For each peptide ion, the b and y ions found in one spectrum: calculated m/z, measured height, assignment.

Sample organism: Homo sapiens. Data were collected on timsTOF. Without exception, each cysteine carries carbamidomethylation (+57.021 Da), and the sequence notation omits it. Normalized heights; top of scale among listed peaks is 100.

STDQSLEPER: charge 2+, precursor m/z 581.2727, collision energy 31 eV
189.087; 100.0 [b2]
401.214; 45.2 [y3]
519.205; 43.3 [b5]
530.257; 19.2 [y4]
632.289; 25.0 [b6]
643.341; 40.4 [y5]
730.373; 87.5 [y6]
858.432; 46.1 [y7]
973.458; 96.1 [y8]

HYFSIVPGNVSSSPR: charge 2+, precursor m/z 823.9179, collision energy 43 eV
301.130; 85.4 [b2]
448.198; 69.9 [b3]
535.230; 100.0 [b4]
648.314; 68.0 [b5]
747.382; 63.1 [b6]
900.453; 49.5 [y9]
901.457; 35.0 [b8]
999.522; 44.7 [y10]
1112.606; 49.5 [y11]
1199.638; 37.9 [y12]
1346.706; 49.5 [y13]
1375.664; 72.8 [b13]

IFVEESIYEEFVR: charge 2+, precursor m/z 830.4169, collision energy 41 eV
261.160; 58.5 [b2]
360.228; 33.0 [b3]
421.256; 66.0 [y3]
618.313; 51.1 [b5]
679.341; 64.9 [y5]
705.345; 56.4 [b6]
842.404; 100.0 [y6]
955.488; 83.0 [y7]
1042.520; 57.5 [y8]
1171.563; 64.9 [y9]
1300.606; 21.3 [y10]
1399.674; 48.9 [y11]

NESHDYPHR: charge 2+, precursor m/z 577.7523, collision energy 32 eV
409.231; 35.4 [y3]
468.184; 67.2 [b4]
572.294; 100.0 [y4]
583.211; 39.2 [b5]
687.321; 68.8 [y5]
824.380; 24.9 [y6]
911.412; 30.7 [y7]

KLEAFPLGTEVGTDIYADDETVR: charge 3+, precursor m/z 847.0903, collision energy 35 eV
442.266; 12.6 [b4]
484.720; 100.0 [y8++]
589.334; 63.1 [b5]
649.299; 98.9 [y11++]
727.344; 55.8 [y13++]
729.877; 9.5 [b14++]
734.332; 23.2 [y6]
786.419; 67.4 [b15++]
805.369; 60.0 [y7]
842.389; 82.1 [y15++]
968.432; 66.3 [y8]
1018.497; 51.6 [b19++]
1081.516; 67.4 [y9]
1086.583; 52.6 [b10]
1185.651; 12.6 [b11]

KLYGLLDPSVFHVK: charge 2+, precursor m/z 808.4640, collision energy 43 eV
383.240; 61.7 [y3]
405.250; 47.4 [b3]
462.271; 48.1 [b4]
530.309; 50.4 [y4]
575.355; 19.5 [b5]
629.377; 48.1 [y5]
688.439; 31.6 [b6]
803.466; 87.2 [b7]
813.462; 100.0 [y7]
928.489; 19.5 [y8]
1041.573; 62.4 [y9]
1086.619; 17.3 [b10]
1211.678; 42.1 [y11]
1233.688; 46.6 [b11]
1370.747; 17.3 [b12]
1374.742; 36.1 [y12]
1487.826; 26.3 [y13]